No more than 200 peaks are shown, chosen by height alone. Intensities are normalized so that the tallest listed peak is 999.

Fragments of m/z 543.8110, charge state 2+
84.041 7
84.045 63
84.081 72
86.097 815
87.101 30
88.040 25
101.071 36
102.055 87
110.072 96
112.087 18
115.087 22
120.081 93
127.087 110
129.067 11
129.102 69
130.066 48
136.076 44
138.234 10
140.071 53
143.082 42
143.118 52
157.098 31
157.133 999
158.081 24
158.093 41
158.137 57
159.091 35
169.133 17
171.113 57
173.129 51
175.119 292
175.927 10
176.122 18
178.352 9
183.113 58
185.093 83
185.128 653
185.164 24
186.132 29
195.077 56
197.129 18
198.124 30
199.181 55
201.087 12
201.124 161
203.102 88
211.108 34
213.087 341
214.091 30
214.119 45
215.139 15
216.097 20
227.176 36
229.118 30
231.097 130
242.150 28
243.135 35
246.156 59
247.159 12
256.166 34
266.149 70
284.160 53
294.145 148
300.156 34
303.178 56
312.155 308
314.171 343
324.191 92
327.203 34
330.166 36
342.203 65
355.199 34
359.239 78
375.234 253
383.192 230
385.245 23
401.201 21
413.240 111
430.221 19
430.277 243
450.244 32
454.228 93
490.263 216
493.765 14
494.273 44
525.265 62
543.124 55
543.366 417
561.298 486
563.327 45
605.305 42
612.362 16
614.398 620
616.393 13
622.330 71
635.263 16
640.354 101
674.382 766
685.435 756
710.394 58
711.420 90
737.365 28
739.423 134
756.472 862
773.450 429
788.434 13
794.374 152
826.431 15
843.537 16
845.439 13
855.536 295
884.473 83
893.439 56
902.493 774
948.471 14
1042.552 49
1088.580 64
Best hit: AIEVLADSIR [0.99]
Formula: C47H83N13O16
Monoisotopic mass: 1085.6081 Da
Precursor mass error: -0.6 ppm
Intensity explained: 48%
Cleavages seen: 7 of 9
Residues whose order the peaks leave open: A1-I2, S8-I9
Ions assigned: 175.119 (y1), 375.234 (y3), 490.263 (y4), 561.298 (y5), 674.382 (y6), 773.450 (y7), 902.493 (y8), 185.128 (b2), 314.171 (b3), 413.240 (b4), 158.093 (y1-NH3), 157.133 (a2), 385.245 (a4), 173.129 (internal SI-CO), 183.113 (internal SI-H2O), 201.124 (internal SI), 211.108 (internal EV-H2O), 215.139 (internal IE-CO), 229.118 (internal EV), 243.135 (internal IE), 300.156 (internal LAD), 324.191 (internal IEV-H2O), 342.203 (internal IEV), 84.045 (imm. E-H2O), 86.097 (imm. L/I), 88.040 (imm. D), 102.055 (imm. E), 112.087 (imm. R-NH3), 87.101 (imm. L/I+i), 158.137 (a2+i), 176.122 (y1+i), 186.132 (b2+i)

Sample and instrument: Sample: Pseudomonas aeruginosa BWHPSA046. The sample: strain: PAO1; material: total cell lysate; extract: streptavidin enrichment of desthiobiotin-clicked proteins. The protease used was trypsin. Analysis was carried out on Q Exactive Plus. These are deconvoluted peaks, so an ion of higher charge, the precursor included, can appear at its 1+ m/z.